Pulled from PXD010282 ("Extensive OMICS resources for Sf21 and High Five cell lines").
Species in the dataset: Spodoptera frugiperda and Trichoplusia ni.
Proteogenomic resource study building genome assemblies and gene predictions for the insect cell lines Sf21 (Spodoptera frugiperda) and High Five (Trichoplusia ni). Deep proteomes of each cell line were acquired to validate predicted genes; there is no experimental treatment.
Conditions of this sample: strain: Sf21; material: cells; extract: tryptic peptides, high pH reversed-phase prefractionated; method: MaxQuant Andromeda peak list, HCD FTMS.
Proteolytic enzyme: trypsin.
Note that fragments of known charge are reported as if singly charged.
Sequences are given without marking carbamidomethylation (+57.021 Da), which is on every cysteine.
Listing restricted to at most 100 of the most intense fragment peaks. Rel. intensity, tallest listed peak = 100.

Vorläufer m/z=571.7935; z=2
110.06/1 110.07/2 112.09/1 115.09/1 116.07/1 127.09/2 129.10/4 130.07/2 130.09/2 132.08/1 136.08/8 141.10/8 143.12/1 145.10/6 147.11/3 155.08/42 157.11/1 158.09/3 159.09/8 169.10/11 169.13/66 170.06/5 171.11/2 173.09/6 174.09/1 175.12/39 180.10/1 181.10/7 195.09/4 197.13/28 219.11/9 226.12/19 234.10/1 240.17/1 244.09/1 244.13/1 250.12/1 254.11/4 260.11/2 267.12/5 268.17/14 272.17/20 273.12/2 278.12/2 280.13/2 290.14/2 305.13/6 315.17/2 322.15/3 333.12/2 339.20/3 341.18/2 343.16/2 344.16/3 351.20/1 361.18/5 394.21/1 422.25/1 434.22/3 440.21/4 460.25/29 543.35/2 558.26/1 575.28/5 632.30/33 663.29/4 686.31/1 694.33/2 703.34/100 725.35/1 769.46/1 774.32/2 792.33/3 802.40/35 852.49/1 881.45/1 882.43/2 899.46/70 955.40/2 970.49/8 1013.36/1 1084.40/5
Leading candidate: ATAPVAGDVADR - 0.99
PTMs: none; Molecular formula: C47H79N15O18; Bond coverage: 10 of 11; Neutral mass: 1141.572 Da; Order not fixed by the main ion series: A1-T2
Fragment matches: R-NH3 immonium (112.09) | int AP-CO (141.10) | int VA-CO (143.12) | a2 (145.10) | b2-H2O (155.08) | y1-H2O (157.11) | y1-NH3 (158.09) | int AP (169.10) | int PV-CO (169.13) | int VA (171.11) | b2 (173.09) | y1 (175.12) | int PV (197.13) | b3-H2O (226.12) | int AGD (244.09) | b3 (244.13) | int APV (268.17) | y2-NH3 (273.12) | y2 (290.14) | int APVA (339.20) | b4 (341.18) | int VAGD (343.16) | y3-NH3 (344.16) | y3 (361.18) | int PVAGD (440.21) | y4 (460.25) | y5-NH3 (558.26) | y5 (575.28) | y6 (632.30) | y7-NH3 (686.31) | y7 (703.34) | y8 (802.40) | y9-H2O (881.45) | y9-NH3 (882.43) | y9 (899.46) | y10 (970.49)